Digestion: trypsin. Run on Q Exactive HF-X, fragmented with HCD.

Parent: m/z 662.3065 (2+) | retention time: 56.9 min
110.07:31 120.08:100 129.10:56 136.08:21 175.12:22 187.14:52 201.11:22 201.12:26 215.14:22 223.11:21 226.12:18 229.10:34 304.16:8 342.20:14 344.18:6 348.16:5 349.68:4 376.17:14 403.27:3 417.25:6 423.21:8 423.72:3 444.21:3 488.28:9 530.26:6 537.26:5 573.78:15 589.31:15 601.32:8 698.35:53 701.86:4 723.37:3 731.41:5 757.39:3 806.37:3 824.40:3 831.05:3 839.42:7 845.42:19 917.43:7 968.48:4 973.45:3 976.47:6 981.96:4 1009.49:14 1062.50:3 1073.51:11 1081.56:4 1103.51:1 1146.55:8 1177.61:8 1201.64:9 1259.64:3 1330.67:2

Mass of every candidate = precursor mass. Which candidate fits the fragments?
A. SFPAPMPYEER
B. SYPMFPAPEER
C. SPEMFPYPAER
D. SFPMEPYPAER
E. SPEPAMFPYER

Choose B, SYPMFPAPEER.

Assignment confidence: 0.99
Assignments:
imm. F 120.08
imm. Y 136.08
y1 175.12
a2 223.11
y2 304.16
b3 348.16
y6^2 349.68
internal PMF 376.17
y7^2 423.21
y4 530.26
y9^2 537.26
y6 698.35
y7 845.42
y8 976.47
y9 1073.51